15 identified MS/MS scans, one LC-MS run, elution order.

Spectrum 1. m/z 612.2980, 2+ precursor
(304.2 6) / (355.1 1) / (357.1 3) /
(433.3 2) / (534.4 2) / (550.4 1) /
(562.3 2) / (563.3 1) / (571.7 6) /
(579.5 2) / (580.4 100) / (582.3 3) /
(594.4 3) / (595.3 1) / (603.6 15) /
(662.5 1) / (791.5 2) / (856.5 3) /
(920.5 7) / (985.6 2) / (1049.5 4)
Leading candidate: (+229.16)-RM(+15.99)EEEER
Confidence: 0.99
Competing matches: nothing close
Calculated monoisotopic mass: 1222.5815 Da; Protein's organism: Homo sapiens; Neutral mass: 1222.581 Da
Identified fragments:
603.6: prec-H2O++
920.5: b5
304.2: y2
1049.5: b6
433.3: y3
791.5: b4

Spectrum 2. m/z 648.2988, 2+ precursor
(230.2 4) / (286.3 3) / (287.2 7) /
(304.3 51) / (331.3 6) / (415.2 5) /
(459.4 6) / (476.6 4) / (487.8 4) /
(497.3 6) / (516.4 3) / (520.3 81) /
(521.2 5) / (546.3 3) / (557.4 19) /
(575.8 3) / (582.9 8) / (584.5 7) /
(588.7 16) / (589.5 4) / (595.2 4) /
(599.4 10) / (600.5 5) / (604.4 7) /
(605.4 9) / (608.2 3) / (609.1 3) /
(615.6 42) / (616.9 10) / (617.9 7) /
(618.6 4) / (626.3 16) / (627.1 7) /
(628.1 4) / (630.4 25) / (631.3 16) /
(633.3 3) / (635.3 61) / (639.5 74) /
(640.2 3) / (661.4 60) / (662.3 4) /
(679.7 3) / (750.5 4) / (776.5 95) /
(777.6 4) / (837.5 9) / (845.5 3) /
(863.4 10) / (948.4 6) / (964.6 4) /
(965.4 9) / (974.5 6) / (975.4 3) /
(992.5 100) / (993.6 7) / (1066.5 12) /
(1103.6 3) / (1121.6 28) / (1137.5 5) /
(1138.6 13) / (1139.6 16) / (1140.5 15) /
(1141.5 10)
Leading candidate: (+229.16)-TQSDDSEER
Confidence: 0.99
Competing matches: nothing close
Calculated monoisotopic mass: 1294.5840 Da; Protein's organism: Homo sapiens; Neutral mass: 1294.583 Da
Identified fragments:
992.5: b7
776.5: b5
520.3: y4
639.5: prec-H2O++
635.3: y5
661.4: b4
304.3: y2
1121.6: b8
863.4: b6
837.5: y7
965.4: y8
287.2: y2-NH3
993.6: b7 isotope
948.4: y8-NH3
974.5: b7-H2O
459.4: b2
331.3: b1
521.2: y4 isotope
662.3: b4 isotope
750.5: y6
777.6: b5 isotope
1103.6: b8-H2O
546.3: b3
845.5: b6-H2O
975.4: b7-H2O isotope
286.3: y2-H2O

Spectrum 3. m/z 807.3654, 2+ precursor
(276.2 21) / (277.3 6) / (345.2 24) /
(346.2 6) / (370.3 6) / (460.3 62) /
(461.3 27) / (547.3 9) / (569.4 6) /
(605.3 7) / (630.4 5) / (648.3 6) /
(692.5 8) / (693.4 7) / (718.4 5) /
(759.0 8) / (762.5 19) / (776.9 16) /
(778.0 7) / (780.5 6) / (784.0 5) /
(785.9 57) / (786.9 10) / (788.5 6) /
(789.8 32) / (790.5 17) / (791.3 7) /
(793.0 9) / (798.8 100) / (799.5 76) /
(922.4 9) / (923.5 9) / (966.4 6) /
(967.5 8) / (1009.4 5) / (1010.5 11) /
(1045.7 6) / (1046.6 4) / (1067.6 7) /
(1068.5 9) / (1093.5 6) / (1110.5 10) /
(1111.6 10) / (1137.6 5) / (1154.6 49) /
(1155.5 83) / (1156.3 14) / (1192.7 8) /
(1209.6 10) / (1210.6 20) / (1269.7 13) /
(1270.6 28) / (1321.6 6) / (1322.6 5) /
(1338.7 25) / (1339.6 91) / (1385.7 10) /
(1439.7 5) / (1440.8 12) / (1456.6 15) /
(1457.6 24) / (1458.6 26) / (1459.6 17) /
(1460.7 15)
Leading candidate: (+229.16)-DDSTC(+57.02)NSTVETR
Confidence: 0.99
Competing matches: nothing close
Calculated monoisotopic mass: 1612.7202 Da; Protein's organism: Homo sapiens; Neutral mass: 1612.716 Da
Identified fragments:
798.8: prec-H2O++
460.3: b2
1154.6: y10
1338.7: b10
345.2: b1
276.2: y2
790.5: b5-H2O
1269.7: y11
1209.6: b9
1110.5: b8
922.4: b6
547.3: b3
1192.7: b9-NH3
692.5: y6
1067.6: y9
605.3: y5
1093.5: b8-NH3
1321.6: b10-NH3
780.5: a5
788.5: y7-H2O
648.3: b4
966.4: y8
1322.6: b10-NH3 isotope
1137.6: y10-NH3
630.4: b4-H2O
1009.4: b7
1439.7: b11

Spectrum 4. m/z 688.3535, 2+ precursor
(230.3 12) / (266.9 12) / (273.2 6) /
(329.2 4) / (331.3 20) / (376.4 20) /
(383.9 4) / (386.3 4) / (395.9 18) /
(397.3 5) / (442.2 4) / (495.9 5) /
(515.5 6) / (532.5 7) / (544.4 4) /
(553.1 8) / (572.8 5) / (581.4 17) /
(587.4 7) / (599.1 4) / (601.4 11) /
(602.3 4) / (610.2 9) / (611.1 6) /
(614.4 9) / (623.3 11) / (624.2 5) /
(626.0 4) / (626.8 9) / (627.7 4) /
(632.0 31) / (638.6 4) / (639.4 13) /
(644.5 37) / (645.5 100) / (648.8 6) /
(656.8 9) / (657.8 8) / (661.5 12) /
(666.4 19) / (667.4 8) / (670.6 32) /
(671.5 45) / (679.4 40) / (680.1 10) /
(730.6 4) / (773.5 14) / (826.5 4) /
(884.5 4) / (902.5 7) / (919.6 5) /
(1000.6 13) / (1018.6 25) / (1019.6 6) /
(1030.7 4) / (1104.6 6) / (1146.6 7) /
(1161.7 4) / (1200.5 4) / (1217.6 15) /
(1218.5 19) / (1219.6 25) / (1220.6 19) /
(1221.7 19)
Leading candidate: (+42.01)-ATGGGAEEERK(+229.16)
Confidence: 0.99
Competing matches: nothing close
Calculated monoisotopic mass: 1374.6942 Da; Protein's organism: Homo sapiens; Neutral mass: 1374.692 Da
Identified fragments:
679.4: prec-H2O++
644.5: y3-NH3
632.0: y10++
376.4: y1
581.4: y9++
773.5: y4-NH3
1000.6: b10
661.5: y3
553.1: y8++
532.5: y2
1104.6: y8
495.9: y6++
919.6: y5
826.5: b9-H2O
1030.7: y7-NH3
1161.7: y9
329.2: b4
386.3: b5

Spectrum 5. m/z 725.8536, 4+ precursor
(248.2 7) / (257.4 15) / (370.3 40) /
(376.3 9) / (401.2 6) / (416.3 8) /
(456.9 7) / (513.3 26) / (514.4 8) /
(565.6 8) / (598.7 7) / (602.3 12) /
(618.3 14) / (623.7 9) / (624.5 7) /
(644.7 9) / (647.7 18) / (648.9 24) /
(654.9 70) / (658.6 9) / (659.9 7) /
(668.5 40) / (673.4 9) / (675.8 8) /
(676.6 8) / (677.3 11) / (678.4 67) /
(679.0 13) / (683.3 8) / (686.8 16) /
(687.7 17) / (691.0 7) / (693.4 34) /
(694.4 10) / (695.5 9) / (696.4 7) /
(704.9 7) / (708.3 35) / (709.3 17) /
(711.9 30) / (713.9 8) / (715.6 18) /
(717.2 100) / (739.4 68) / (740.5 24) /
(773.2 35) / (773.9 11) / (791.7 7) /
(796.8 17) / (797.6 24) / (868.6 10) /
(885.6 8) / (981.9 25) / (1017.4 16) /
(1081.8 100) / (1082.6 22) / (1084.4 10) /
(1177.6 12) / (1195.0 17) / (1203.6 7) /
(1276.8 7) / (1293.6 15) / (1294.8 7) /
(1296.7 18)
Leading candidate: (+229.16)-RREEGPPPPSPDGASSDAEPEPPSGR
Confidence: 0.90
Competing matches: nothing close
Calculated monoisotopic mass: 2899.3899 Da; Protein's organism: Homo sapiens; Neutral mass: 2899.385 Da
Identified fragments:
1081.8: b19++
654.9: b17+++
739.4: y7
370.3: y7++
773.2: b12++
513.3: y5
981.9: b17++
740.5: y7 isotope
796.8: b21+++
1195.0: b21++
1017.4: b18++
257.4: y5++
679.0: y14++
868.6: y8
623.7: b9++
416.3: y4

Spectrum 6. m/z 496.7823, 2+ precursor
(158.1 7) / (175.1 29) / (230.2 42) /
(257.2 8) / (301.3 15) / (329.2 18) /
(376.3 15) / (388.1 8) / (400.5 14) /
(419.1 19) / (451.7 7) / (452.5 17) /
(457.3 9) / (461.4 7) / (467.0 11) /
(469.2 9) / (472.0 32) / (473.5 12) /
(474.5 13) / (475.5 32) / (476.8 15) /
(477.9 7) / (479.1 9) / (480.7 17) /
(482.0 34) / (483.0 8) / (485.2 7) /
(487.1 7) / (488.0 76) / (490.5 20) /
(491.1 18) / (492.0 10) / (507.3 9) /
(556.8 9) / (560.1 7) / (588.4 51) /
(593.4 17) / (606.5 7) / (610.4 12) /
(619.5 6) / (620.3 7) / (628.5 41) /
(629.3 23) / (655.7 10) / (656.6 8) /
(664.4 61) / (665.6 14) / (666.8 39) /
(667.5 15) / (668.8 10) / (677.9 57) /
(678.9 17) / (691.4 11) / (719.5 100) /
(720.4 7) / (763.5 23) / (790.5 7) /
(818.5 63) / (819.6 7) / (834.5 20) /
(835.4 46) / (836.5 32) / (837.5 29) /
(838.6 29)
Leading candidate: (+229.16)-VAGMMVR
Confidence: 0.99
Competing matches: nothing close
Calculated monoisotopic mass: 991.5510 Da; Protein's organism: Homo sapiens; Neutral mass: 991.550 Da
Identified fragments:
719.5: b5
488.0: prec-H2O++
818.5: b6
664.4: y6
588.4: b4
175.1: y1
329.2: b1
593.4: y5
301.3: a1
400.5: b2
665.6: y6 isotope
691.4: a5
457.3: b3
257.2: y2-NH3
158.1: y1-NH3
790.5: a6
720.4: b5 isotope
819.6: b6 isotope

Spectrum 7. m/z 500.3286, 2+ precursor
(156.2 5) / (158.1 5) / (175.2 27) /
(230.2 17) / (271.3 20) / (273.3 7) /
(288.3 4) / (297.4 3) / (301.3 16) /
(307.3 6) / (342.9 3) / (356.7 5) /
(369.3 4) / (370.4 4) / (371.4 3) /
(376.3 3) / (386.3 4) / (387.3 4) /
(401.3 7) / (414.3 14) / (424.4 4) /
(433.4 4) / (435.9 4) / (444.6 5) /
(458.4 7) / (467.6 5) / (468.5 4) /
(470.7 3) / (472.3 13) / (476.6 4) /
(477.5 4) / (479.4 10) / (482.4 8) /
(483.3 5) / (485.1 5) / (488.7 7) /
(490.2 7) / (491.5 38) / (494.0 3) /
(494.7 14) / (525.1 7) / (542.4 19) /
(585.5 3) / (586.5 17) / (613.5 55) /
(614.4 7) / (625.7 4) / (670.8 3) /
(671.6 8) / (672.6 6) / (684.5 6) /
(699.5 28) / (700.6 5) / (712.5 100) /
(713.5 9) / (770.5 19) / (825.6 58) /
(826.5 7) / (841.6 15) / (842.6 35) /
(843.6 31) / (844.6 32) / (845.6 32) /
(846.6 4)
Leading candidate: (+229.16)-AIQAVLR
Confidence: 0.99
Competing matches: nothing close
Calculated monoisotopic mass: 998.6440 Da; Protein's organism: Homo sapiens; Neutral mass: 998.643 Da
Identified fragments:
712.5: b5
825.6: b6
613.5: b4
491.5: prec-H2O++
699.5: y6
175.2: y1
271.3: y2-NH3
542.4: b3
586.5: y5
301.3: b1
414.3: b2
713.5: b5 isotope
826.5: b6 isotope
458.4: y4
614.4: b4 isotope
273.3: a1
684.5: a5
700.6: y6 isotope
387.3: y3
369.3: y3-H2O
386.3: a2
288.3: y2

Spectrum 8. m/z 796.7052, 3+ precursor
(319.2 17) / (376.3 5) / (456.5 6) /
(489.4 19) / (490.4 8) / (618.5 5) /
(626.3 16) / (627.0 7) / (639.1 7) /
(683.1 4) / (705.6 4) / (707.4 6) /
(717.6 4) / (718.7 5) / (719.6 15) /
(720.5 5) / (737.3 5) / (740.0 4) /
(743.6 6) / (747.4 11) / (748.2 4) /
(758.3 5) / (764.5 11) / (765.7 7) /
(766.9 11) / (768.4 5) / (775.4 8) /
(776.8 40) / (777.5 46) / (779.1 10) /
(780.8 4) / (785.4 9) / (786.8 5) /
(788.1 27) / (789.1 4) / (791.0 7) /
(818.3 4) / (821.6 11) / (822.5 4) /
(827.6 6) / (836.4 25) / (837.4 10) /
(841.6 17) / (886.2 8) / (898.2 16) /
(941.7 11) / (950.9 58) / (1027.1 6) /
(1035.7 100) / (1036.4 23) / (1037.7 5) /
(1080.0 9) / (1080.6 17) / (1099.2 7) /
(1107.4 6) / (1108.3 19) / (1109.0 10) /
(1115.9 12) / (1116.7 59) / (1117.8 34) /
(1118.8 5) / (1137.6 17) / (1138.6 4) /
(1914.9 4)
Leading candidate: (+229.16)-SGDEEFK(+229.16)GEDELC(+57.02)DSGR
Confidence: 0.99
Competing matches: nothing close
Calculated monoisotopic mass: 2387.0953 Da; Protein's organism: Homo sapiens; Neutral mass: 2387.094 Da
Identified fragments:
1035.7: b14++
776.8: b10++
836.4: y7
1036.4: y16++
489.4: b3
1080.6: y9
319.2: y3
841.6: b11++
1137.6: y10
898.2: b12++
626.3: b7++
719.6: b9++
747.4: b5
941.7: y14-H2O++
821.6: y12++
837.4: y7 isotope
886.2: y13++
490.4: b3 isotope
791.0: prec-H2O+++
707.4: y6
1107.4: b16++
618.5: b4
1138.6: y10 isotope
818.3: y7-H2O

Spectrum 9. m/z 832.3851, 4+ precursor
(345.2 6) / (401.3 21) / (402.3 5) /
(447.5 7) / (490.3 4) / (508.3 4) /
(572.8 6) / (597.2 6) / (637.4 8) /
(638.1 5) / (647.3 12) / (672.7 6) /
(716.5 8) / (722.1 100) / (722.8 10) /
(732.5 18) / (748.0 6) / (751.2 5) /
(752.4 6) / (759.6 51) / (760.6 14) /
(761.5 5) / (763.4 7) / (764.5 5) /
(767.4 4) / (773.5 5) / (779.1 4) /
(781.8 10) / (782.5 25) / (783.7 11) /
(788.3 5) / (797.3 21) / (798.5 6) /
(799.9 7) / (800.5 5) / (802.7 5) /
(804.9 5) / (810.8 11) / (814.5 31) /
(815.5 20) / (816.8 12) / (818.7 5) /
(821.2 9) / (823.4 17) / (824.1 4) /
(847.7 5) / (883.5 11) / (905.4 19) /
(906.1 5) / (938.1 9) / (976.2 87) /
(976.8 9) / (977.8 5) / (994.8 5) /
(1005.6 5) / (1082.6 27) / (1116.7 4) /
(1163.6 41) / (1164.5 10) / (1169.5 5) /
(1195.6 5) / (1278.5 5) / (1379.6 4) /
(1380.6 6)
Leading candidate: (+229.16)-DK(+229.16)ALEEEEDDRPYDPEEEYDPER
Confidence: 0.99
Competing matches: nothing close
Calculated monoisotopic mass: 3325.5152 Da; Protein's organism: Homo sapiens; Neutral mass: 3325.511 Da
Identified fragments:
976.2: b20+++
759.6: b9++
1163.6: y9
814.5: y19+++
1082.6: b14++
401.3: y3
905.4: y14++
816.8: b10++
883.5: b18+++
1164.5: y9 isotope
938.1: b19+++
637.4: b7++
345.2: b1
572.8: b6++
1195.6: b16++
773.5: b3
1278.5: y10
402.3: y3 isotope
508.3: b5++

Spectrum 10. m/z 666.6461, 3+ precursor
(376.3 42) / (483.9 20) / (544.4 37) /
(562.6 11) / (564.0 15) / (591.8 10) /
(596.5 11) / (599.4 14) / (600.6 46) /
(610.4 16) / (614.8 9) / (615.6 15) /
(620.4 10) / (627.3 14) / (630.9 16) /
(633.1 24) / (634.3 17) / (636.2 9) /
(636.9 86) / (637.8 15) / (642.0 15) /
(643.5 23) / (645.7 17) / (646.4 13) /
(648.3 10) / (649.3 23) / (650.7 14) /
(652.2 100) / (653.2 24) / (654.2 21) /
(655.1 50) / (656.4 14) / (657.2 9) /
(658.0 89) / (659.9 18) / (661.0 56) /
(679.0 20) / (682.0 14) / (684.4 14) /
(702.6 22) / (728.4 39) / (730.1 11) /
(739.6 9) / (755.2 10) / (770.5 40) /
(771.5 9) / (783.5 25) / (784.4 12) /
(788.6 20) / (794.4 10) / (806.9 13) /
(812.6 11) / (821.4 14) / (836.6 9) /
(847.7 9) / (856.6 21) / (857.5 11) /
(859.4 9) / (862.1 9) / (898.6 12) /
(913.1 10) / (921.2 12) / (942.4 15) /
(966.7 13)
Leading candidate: (+229.16)-EPDLVDDEGFGDGFTR
Confidence: 0.90
Competing matches: nothing close
Calculated monoisotopic mass: 1996.9217 Da; Protein's organism: Homo sapiens; Neutral mass: 1996.916 Da
Identified fragments:
652.2: y6
658.0: y12++
661.0: prec-H2O+++
600.6: b9++
783.5: b5
653.2: y6 isotope
702.6: b11++
788.6: b13++
684.4: b4
784.4: b5 isotope
862.1: b14++

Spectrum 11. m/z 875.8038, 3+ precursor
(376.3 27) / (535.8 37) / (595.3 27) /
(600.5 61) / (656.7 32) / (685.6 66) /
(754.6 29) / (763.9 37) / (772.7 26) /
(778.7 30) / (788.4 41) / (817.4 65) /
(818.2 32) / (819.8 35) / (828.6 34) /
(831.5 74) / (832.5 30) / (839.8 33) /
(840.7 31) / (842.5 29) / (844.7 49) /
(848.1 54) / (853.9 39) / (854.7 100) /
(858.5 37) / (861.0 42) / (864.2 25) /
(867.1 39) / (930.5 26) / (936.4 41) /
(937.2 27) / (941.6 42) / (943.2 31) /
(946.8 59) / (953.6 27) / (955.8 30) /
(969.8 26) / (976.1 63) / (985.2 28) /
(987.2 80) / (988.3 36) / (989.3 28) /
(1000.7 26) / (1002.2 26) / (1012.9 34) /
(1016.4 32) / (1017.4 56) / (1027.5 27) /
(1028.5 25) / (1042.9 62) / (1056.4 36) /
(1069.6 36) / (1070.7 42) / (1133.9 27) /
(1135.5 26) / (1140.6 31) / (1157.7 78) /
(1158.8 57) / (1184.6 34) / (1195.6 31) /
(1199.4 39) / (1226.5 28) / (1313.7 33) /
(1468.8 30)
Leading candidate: (+229.16)-EVIQELEELGVGIGVVHAGYER
Confidence: 0.99
Competing matches: nothing close
Calculated monoisotopic mass: 2624.4013 Da; Protein's organism: Homo sapiens; Neutral mass: 2624.390 Da
Identified fragments:
1157.7: y11
831.5: y7
1158.8: y11 isotope
1070.7: b7
941.6: b6
828.6: b5
1313.7: y13
1016.4: b17++
778.7: y15++
832.5: y7 isotope
1468.8: b11
754.6: b12-H2O++
1226.5: b21++
1133.9: y21++
595.3: y5
930.5: y8

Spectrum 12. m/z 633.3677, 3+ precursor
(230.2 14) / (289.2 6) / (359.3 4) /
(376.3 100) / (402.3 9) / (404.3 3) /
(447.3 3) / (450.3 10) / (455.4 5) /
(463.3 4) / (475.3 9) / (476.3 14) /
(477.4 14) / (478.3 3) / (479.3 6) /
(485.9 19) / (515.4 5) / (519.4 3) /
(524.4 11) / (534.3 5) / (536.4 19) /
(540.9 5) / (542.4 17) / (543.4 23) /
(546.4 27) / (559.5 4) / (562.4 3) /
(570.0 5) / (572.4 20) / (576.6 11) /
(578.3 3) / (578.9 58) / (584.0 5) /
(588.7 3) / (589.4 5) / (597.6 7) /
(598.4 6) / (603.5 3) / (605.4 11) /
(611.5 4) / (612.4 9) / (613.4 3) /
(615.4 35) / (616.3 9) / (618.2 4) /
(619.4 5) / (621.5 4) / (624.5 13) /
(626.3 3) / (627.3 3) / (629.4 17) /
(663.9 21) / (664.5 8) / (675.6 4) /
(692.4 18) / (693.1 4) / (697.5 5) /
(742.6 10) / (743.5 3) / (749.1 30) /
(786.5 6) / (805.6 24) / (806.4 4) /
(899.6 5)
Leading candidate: (+229.16)-LLNSELADALGGLLNR
Confidence: 0.90
Competing matches: nothing close
Calculated monoisotopic mass: 1897.0836 Da; Protein's organism: Homo sapiens; Neutral mass: 1897.081 Da
Identified fragments:
578.9: b9++
749.1: b13++
805.6: b14++
543.4: b8++
663.9: b11++
572.4: y5
692.4: b12++
542.4: a3
629.4: y6
742.6: y7
402.3: y3
612.4: y6-NH3 or y12-H2O++
289.2: y2
786.5: b5
515.4: y4
899.6: b6
621.5: y12++
743.5: y7 isotope

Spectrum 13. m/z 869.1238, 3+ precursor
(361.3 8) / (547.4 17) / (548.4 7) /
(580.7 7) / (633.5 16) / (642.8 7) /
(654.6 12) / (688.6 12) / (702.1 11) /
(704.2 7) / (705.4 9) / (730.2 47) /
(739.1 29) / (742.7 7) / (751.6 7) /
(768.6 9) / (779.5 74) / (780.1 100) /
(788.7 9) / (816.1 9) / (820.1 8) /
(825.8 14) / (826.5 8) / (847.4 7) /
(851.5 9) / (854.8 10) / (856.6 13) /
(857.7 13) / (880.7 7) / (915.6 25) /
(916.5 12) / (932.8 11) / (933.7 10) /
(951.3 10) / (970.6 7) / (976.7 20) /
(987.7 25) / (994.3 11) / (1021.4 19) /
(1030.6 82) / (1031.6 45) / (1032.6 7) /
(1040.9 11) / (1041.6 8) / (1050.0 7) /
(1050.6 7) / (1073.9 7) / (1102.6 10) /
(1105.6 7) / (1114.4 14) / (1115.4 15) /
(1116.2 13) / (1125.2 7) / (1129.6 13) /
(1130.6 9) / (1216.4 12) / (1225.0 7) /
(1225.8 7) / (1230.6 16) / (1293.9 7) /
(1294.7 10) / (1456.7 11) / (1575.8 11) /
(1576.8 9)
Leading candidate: (+229.16)-ELLSSLTEC(+57.02)LTVDPLSASVWR
Confidence: 0.90
Competing matches: nothing close
Calculated monoisotopic mass: 2604.3672 Da; Protein's organism: Homo sapiens; Neutral mass: 2604.350 Da
Identified fragments:
1030.6: y9
779.5: b12-H2O++
730.2: b11-H2O++
1031.6: y9 isotope
739.1: b11++
915.6: y8
547.4: y4
1230.6: y11
1115.4: y20-H2O++
1114.4: b19-H2O++
1129.6: y10
1216.4: b20++
916.5: y8 isotope
688.6: b10++
1575.8: b12
1102.6: b8
951.3: b15++
705.4: y6
1576.8: b12 isotope
1130.6: y10 isotope
788.7: b12++
361.3: y2
1073.9: b18++
548.4: y4 isotope

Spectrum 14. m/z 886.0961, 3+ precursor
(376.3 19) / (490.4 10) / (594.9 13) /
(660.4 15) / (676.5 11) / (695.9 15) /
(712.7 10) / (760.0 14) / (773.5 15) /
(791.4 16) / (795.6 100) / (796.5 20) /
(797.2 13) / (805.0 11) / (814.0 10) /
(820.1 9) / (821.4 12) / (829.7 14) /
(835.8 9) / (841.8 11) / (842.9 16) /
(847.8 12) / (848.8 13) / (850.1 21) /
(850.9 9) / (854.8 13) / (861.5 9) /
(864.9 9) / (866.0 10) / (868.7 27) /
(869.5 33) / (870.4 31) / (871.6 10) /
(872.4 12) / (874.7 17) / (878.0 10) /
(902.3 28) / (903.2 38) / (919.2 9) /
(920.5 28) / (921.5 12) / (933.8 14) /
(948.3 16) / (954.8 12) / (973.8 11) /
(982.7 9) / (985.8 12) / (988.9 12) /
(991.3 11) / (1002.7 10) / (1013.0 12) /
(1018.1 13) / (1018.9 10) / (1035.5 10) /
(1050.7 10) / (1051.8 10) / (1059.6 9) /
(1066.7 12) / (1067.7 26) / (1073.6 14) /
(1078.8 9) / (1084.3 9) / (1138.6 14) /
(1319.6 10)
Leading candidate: (+229.16)-DVLGMAQDEMAQAFEDWNK(+229.16)
Confidence: 0.99
Competing matches: nothing close
Calculated monoisotopic mass: 2655.2715 Da; Protein's organism: Homo sapiens; Neutral mass: 2655.266 Da
Identified fragments:
795.6: b13++
920.5: y5
376.3: y1
791.4: y4
660.4: b10++ or y9-H2O++
773.5: y4-H2O
695.9: b11++
760.0: b12++
1138.6: y7
594.9: b9++
921.5: y5 isotope
676.5: y3
490.4: y2
1050.7: y16++
1319.6: b10
1059.6: b8

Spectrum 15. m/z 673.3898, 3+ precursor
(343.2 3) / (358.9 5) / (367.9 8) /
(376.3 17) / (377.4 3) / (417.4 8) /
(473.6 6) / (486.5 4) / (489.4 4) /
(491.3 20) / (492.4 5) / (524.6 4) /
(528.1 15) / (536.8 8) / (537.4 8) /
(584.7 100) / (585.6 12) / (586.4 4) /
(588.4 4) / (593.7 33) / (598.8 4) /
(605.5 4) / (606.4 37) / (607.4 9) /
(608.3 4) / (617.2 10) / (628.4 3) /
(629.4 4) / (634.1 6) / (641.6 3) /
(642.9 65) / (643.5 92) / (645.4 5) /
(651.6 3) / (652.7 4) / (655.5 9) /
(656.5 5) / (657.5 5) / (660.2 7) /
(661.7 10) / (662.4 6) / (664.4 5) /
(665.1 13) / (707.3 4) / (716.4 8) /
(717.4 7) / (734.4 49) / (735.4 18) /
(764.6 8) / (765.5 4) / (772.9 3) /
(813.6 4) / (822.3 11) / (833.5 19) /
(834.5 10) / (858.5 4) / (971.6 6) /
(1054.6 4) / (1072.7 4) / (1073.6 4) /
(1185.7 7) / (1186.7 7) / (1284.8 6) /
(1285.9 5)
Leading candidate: (+229.16)-LLESWLTLVQDDK(+229.16)
Confidence: 0.99
Competing matches: nothing close
Calculated monoisotopic mass: 2017.1501 Da; Protein's organism: Homo sapiens; Neutral mass: 2017.148 Da
Identified fragments:
584.7: b8-H2O++
642.9: b9++
734.4: y4
606.4: y3
593.7: b8++
491.3: y2
833.5: y5
735.4: y4 isotope
376.3: y1
528.1: b7-H2O++
665.1: y9-H2O++
822.3: b12++
834.5: y5 isotope
607.4: y3 isotope
417.4: y5++
536.8: b7++
716.4: y4-H2O
764.6: b11++
1185.7: b8
1186.7: b8 isotope
971.6: b6
1284.8: b9
1285.9: b9 isotope
492.4: y2 isotope
1072.7: b7
486.5: b6++
588.4: y3-H2O
524.6: y7++
858.5: b5
377.4: y1 isotope
343.2: b1

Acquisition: The sample was prepared from Homo sapiens. The peptides result from digestion with trypsin. Acquired on Orbitrap Fusion Lumos with CID. MS2 resolution: low (0.5 m/z tolerance).